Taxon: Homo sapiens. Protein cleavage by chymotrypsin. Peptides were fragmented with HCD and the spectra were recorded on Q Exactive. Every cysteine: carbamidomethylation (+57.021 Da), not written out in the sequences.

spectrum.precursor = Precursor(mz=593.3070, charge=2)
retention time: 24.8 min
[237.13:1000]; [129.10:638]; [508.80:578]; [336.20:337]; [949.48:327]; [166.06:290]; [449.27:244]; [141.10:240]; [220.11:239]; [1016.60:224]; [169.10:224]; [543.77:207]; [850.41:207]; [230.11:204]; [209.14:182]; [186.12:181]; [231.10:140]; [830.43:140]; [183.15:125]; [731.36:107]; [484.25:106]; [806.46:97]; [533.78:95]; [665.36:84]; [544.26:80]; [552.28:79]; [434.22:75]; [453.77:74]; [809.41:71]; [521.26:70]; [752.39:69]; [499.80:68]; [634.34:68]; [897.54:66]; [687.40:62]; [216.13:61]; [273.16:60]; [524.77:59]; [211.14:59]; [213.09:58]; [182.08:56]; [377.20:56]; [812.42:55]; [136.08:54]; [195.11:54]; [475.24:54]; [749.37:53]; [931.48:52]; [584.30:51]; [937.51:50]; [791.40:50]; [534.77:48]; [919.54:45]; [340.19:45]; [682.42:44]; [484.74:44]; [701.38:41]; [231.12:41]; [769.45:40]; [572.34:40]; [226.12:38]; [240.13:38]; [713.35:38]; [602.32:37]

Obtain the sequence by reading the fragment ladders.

The precursor sits at m/z 593.3070 with charge 2+, so the neutral mass is 1184.599 Da.

Reading the y ions from the C-terminus, with water plus a proton (19.018) as the start:
y 377.20: +358.18 = a stretch of undetermined residues
y 434.22: +57.02 = G
y 521.26: +87.04 = S
y 634.34: +113.08 = L/I
y 749.37: +115.03 = D
y 850.41: +101.04 = T
y 949.48: +99.07 = V
From the end of the y ladder to the whole peptide (MH+): 236.13 = maybe H + V; order not shown

b series, read from the N-terminus, starting from a proton (1.007):
b2 237.13: +236.12 = maybe H + V; order not shown
b3 336.20: +99.07 = V
b5 552.28: +216.08 = maybe D + T, or E + S; order not shown
b6 665.36: +113.08 = L/I
b7 752.39: +87.03 = S
b8 809.41: +57.02 = G
b9 937.51: +128.10 = K
Delta (MH+ - H2O - last b): 230.09 = maybe E + T; order not shown

Partial sequence: [gap 236.12]VTDLSGK[gap 230.09]. Mass does not tell L from I, so L stands for either.

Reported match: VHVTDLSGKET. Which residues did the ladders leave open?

- VH: calculated 236.127, observed 236.12
- ET: calculated 230.090, observed 230.09
Total: 1184.604 Da calculated, 1184.599 Da from the precursor.

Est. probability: 0.99
Peak labels:
| m/z | ion |
|---|---|
| 237.13 | b2+ |
| 336.20 | b3+ |
| 949.48 | y9+ |
| 543.77 | y10++ |
| 850.41 | y8+ |
| 209.14 | a2+ |
| 186.12 | GK internal |
| 231.10 | y2-H2O+ |
| 731.36 | y7-H2O+ |
| 533.78 | b10++ |
| 665.36 | b6+ |
| 552.28 | b5+ |
| 434.22 | y4+ |
| 809.41 | b8+ |
| 521.26 | y5+ |
| 752.39 | b7+ |
| 634.34 | y6+ |
| 273.16 | SGK internal |
| 524.77 | b10-H2O++ |
| 377.20 | y3+ |
| 475.24 | y9++ |
| 749.37 | y7+ |
| 931.48 | y9-H2O+ |
| 584.30 | precursor-H2O++ |
| 937.51 | b9+ |
| 791.40 | b8-H2O+ |
| 534.77 | y10-H2O++ |